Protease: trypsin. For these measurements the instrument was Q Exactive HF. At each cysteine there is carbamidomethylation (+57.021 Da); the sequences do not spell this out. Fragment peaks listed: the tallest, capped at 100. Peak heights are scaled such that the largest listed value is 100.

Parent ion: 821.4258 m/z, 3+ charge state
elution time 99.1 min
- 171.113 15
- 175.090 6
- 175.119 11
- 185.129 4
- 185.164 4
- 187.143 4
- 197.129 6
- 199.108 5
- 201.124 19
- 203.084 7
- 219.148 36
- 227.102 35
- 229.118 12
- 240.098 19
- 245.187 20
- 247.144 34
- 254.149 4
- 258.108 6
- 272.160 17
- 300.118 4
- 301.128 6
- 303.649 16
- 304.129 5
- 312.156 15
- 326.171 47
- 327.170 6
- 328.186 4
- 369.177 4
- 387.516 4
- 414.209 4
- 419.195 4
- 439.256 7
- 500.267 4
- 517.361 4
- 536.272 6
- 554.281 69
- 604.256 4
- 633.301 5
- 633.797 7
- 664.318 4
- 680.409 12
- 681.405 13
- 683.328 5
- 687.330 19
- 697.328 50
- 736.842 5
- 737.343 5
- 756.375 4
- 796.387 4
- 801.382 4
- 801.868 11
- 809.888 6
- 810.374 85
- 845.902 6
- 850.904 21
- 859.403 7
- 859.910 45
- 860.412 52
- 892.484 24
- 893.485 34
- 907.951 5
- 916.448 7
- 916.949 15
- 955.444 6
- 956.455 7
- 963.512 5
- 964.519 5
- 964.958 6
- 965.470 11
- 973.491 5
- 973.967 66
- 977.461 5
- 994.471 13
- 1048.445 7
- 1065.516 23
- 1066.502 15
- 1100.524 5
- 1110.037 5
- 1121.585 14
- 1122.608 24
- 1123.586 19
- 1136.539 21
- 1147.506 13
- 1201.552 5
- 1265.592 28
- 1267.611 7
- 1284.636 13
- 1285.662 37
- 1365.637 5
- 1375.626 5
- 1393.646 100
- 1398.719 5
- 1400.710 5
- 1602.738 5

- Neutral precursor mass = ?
  Multiplying (m/z − 1.00728) by 3 gives a neutral mass of 2461.256 Da.

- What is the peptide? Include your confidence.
  * VFVGSEHTHAAQ(deam)QPEVLDITGLI (0.98)

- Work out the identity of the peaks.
  171.113 GL internal, 199.108 PE-CO internal, 201.124 EV-CO internal, 219.148 a2, 227.102 PE internal, 229.118 EV internal, 245.187 y2, 247.144 b2, 254.149 ITG-H2O internal, 258.108 Q(deam)Q internal, 272.160 ITG internal, 326.171 PEV internal, 328.186 VLD internal, 439.256 PEVL internal, 554.281 PEVLD internal, 633.301 b12^2, 633.797 b12^2 M+1, 697.328 b13^2, 736.842 b14-H2O^2, 737.343 b14-NH3^2, 756.375 b7, 801.382 b15-H2O^2, 801.868 b15-NH3^2, 810.374 b15^2, 850.904 b16-H2O^2, 859.910 b16^2, 860.412 b16^2 M+1, 907.951 b17-NH3^2, 916.448 b17^2, 916.949 b17^2 M+1, 964.958 b18-H2O^2, 973.967 b18^2, 994.471 b9, 1065.516 b10, 1100.524 b21-H2O^2, 1136.539 b11, 1265.592 b12, 1375.626 b13-H2O, 1393.646 b13, 1602.738 b15-NH3